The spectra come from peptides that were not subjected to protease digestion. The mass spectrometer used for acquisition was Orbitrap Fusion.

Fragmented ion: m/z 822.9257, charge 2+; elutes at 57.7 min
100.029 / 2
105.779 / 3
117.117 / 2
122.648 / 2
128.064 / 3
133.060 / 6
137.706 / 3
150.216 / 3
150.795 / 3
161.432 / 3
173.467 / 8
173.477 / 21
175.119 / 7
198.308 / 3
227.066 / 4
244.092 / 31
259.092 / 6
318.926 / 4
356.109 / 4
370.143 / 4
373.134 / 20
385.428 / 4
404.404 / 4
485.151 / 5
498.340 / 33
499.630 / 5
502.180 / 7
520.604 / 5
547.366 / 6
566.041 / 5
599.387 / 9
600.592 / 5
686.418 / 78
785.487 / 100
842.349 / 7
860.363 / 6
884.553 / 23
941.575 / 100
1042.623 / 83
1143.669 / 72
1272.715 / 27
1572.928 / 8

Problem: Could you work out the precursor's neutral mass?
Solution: The expression (m/z − 1.00728) × 2 evaluates to 1643.837 Da.

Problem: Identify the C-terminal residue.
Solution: Arginine, symbol R.

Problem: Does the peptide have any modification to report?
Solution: No.

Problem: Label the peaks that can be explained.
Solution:
- y(1), 175.119
- b(2)-17, 227.066
- b(2), 244.092
- int EE, 259.092
- b(3)-17, 356.109
- b(3), 373.134
- b(4)-17, 485.151
- y(4), 498.340
- b(4), 502.180
- y(5), 599.387
- y(6), 686.418
- y(7), 785.487
- b(8)-18, 842.349
- b(8), 860.363
- y(8), 884.553
- y(9), 941.575
- y(10), 1042.623
- y(11), 1143.669
- y(12), 1272.715

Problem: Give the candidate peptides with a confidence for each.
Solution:
1. DQEETTGVVSTPLIR, 0.99

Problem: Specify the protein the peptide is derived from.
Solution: HLA class II histocompatibility antigen, DQ beta 1 chain (HLA-DQB1, P01920), residues 167 to 181.

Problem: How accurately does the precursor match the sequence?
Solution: Theoretical m/z 822.9256; mass error +0.1 ppm.